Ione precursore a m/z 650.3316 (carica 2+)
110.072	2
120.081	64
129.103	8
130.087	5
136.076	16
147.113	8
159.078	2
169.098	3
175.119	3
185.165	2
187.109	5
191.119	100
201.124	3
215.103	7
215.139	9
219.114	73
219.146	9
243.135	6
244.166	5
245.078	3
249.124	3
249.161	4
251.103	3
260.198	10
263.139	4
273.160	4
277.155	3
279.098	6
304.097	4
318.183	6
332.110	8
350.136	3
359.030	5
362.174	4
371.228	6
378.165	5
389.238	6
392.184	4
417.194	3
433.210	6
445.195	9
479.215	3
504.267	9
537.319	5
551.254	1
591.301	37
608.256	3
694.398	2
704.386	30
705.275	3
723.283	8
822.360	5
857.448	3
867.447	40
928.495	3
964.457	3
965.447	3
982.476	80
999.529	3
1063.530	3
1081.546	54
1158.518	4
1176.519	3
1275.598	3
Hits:
* FAVDYISEDLK [0.95]
Mods: none | Monoisotopic mass: 1298.6394 Da | Error: +7.1 ppm | Stretches of unproven order: F1-A2, E8-D9
Matched peaks: y1 +K (147.113); y2 +L (260.198); y4 +ED (504.267); y5 +S (591.301); y6 +I (704.386); y7 +Y (867.447); y8 +D (982.476); y9 +V (1081.546); b2 +FA (219.114); b3 +V (318.183); b4 +D (433.210); y1-H2O (129.103); y1-NH3 (130.087); y8-H2O (964.457); y8-NH3 (965.447); y9-H2O (1063.530); a2 (191.119); int(VD-CO) (187.109); int(IS) (201.124); int(VD) (215.103); int(ED) (245.078); int(YI-CO) (249.161); int(DY-CO) (251.103); int(YI) (277.155); int(DY) (279.098); int(SED) (332.110); int(VDY) (378.165); int(DYI) (392.184); int(ISED) (445.195); int(DYIS) (479.215); F immonium (120.081); Y immonium (136.076)

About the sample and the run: Taxonomy: Homo sapiens. The method of fragmentation was HCD.